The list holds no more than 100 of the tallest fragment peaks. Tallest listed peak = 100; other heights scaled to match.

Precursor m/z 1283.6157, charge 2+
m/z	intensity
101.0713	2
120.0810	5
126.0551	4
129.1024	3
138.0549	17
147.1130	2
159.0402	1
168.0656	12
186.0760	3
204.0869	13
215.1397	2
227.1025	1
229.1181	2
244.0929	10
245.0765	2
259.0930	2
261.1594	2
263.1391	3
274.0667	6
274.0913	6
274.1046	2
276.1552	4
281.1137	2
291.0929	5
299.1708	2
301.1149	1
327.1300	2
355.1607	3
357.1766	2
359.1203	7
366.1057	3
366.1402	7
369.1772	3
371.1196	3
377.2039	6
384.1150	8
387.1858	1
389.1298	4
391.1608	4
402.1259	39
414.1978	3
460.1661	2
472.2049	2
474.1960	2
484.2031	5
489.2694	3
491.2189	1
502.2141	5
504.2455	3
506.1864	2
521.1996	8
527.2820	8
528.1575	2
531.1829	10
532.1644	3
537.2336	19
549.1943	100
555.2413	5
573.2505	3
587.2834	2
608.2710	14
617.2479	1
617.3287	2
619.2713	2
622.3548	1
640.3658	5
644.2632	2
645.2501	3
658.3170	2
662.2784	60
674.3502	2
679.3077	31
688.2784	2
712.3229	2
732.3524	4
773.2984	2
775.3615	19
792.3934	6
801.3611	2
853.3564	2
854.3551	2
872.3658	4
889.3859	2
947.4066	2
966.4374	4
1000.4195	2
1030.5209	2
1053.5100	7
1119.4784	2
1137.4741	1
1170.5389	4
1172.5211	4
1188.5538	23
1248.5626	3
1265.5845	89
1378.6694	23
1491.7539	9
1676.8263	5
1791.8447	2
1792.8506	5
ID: (+43.01)-DDQFLLDGQLLPDNFIAAC(+57.02)TEK (0.99)
Modified residues: carbamylation on the N-terminus and carbamidomethylation on C19; Molecular formula: C112H172N28O39S; Monoisotopic mass: 2565.2057 Da; Bond coverage: 19 of 21; Protein match: S-formylglutathione hydrolase (ESD, P10768); Residues whose order the peaks leave open: P12-D13, N14-F15
Fragment matches: 101.0713 -> imm. Q, 120.0810 -> imm. F, 129.1024 -> y1-H2O, 147.1130 -> y1, 159.0402 -> b1, 229.1181 -> LD internal, 244.0929 -> DQ internal, 261.1594 -> FL internal, 274.0667 -> b2, 276.1552 -> y2, 299.1708 -> GQL internal, 301.1149 -> DGQ internal, 327.1300 -> PDN internal, 377.2039 -> y3, 384.1150 -> b3-H2O, 391.1608 -> DQF internal, 402.1259 -> b3, 414.1978 -> LDGQ internal, 474.1960 -> PDNF internal, 489.2694 -> FLLD internal, 504.2455 -> DQFL internal, 521.1996 -> a4, 531.1829 -> b4-H2O, 532.1644 -> b4-NH3, 537.2336 -> y4, 549.1943 -> b4, 587.2834 -> PDNFI internal, 608.2710 -> y5, 644.2632 -> b5-H2O, 645.2501 -> b5-NH3, 658.3170 -> PDNFIA internal, 662.2784 -> b5, 679.3077 -> y6, 775.3615 -> b6, 792.3934 -> y7, 947.4066 -> b8, 1053.5100 -> y9, 1170.5389 -> b10-H2O, 1188.5538 -> b10, 1248.5626 -> y11-NH3, 1265.5845 -> y11, 1378.6694 -> y12, 1491.7539 -> y13, 1676.8263 -> y15, 1791.8447 -> y16

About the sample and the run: Sample organism: Homo sapiens. Conditions of this sample: method: Q Exactive. Proteins were subjected to digestion with trypsin. Peptides were fragmented with HCD.